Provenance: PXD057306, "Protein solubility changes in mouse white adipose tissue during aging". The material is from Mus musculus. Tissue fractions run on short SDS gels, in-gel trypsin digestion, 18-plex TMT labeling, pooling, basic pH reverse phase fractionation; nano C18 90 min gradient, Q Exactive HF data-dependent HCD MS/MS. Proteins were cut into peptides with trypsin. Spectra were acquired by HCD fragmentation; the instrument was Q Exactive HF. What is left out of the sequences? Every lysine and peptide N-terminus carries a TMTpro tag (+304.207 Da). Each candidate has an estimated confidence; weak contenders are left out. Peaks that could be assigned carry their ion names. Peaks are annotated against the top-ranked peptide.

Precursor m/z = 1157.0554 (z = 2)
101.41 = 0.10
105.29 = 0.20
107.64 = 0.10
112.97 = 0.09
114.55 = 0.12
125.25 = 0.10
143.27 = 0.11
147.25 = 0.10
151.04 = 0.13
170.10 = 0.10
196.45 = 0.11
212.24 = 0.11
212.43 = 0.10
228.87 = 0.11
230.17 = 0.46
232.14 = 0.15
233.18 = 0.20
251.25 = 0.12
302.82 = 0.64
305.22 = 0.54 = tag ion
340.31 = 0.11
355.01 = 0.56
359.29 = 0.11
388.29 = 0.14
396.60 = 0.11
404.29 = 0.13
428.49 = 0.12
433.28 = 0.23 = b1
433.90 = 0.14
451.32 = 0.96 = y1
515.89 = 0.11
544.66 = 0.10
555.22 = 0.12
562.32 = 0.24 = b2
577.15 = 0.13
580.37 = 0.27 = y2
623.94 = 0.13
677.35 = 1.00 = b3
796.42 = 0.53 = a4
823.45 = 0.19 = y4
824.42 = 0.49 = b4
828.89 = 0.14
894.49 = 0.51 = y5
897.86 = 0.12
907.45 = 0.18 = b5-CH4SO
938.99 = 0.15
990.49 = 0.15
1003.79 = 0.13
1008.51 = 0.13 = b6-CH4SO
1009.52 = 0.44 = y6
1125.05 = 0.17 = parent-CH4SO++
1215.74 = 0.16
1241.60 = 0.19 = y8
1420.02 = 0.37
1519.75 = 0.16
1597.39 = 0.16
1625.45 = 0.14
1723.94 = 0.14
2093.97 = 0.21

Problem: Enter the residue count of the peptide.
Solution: 14 residues long.

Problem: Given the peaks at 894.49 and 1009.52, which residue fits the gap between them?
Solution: That is a gap of 115.03, so it matches aspartate (D) (residue mass 115.03).

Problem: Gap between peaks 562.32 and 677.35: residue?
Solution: Difference 115.03, in line with aspartate (D) (residue mass 115.03).

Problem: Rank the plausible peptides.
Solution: QEDFM[Oxidation]TTMDANEEK - high

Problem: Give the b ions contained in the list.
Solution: b1, b2, b3 and b4.

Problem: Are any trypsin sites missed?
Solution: None.

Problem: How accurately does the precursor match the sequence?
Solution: Referenced to the computed m/z of 1157.0472, the error is +7.1 ppm.

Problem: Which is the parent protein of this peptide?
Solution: Spectrin beta chain, non-erythrocytic 1 (Sptbn1, Q62261), residues 1211 to 1224.